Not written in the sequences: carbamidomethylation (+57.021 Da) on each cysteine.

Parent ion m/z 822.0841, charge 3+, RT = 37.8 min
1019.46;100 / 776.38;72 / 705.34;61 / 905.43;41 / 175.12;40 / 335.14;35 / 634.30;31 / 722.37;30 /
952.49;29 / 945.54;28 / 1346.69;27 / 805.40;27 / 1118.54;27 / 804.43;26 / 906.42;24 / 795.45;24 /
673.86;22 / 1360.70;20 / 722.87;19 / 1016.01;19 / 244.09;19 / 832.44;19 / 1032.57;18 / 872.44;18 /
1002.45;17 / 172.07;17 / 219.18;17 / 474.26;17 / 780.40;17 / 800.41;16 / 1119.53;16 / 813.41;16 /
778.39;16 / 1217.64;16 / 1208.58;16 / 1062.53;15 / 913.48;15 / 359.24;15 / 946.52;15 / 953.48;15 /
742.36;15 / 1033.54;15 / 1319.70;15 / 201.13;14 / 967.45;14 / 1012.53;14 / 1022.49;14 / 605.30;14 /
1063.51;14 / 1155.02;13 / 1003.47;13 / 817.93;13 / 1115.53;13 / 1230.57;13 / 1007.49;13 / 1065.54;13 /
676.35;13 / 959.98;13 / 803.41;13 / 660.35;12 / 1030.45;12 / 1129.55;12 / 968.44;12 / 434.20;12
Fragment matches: 175.12 = y1 +R | 359.24 = y3 +IA | 634.30 = y5 +CD | 705.34 = y6 +A | 776.38 = y7 +A | 905.43 = y8 +E | 1019.46 = y9 +N | 1118.54 = y10 +V | 1016.01 = y18++ | 1065.54 = y19++ +V | 172.07 = b2 +GN | 335.14 = b3 +Y | 434.20 = b4 +V | 832.44 = b7 +LE[Methyl]K[Methyl] | 945.54 = b8 +I | 1032.57 = b9 +S | 1217.64 = b11 +GQ | 1346.69 = b12 +E | 673.86 = b12++ | 780.40 = b14++ +VN | 1007.49 = y18-NH3++ | 201.13 = internal IS
Sequence: GNYVLE[Methyl]K[Methyl]ISGQEVNEAACDIAR
Conf.: 0.85
Mods: methylation on E6 and methylation on K7
Share of listed intensity explained: 49%
Cleavages seen: 15 of 21
Neutral mass: 2463.230 Da

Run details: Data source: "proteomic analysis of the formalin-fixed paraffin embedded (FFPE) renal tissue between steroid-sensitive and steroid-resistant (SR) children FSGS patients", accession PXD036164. The sample was sourced from Homo sapiens. Experimental condition: material: kidney biopsy, formalin-fixed paraffin-embedded; clinical group: focal segmental glomerulosclerosis (children). Digestion was done with trypsin. How were the spectra acquired? On Q Exactive HF, using HCD.